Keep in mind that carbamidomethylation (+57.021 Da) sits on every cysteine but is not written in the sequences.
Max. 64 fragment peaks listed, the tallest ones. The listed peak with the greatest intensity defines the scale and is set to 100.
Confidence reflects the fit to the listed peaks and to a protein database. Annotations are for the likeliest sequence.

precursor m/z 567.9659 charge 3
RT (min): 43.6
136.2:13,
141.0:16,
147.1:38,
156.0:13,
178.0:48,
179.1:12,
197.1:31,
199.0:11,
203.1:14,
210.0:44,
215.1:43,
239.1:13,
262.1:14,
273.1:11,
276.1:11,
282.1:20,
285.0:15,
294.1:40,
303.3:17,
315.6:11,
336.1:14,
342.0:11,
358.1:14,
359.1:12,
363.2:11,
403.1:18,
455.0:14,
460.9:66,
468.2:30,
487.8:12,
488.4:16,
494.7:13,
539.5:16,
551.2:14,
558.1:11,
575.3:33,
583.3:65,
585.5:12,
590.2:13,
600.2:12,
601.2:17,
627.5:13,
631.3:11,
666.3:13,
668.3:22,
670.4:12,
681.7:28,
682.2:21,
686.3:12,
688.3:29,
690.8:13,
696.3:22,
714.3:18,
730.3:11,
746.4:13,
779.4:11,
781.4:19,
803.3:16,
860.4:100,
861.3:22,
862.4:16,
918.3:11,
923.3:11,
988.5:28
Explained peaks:
147.1,y1 +K
294.1,y2 +F
488.4,y4 +GH
575.3,y5 +S
688.3,y6 +L
803.3,y7 +D
860.4,y8 +G
988.5,y9 +K
494.7,y9^2+
551.2,y10^2+ +L
666.3,y12^2+ +DD
730.3,y13^2+ +K
601.2,b5
714.3,b6 +L
468.2,b4-H2O
583.3,b5-H2O
215.1,a2
686.3,a6
861.3,y8 isotope
Hits:
1. ELKDDLKGDLSGHFK: very high
PTMs: none
Monoisotopic mass: 1700.8733 Da
Bond coverage: 11 of 14
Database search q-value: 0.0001
Measured neutral mass: 1700.876 Da
Stretches of unproven order: E1-L2, G12-H13

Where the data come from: Digestion enzyme: trypsin. The peptide ions were fragmented by HCD. The fragment scans are low resolution (about ±0.5 m/z).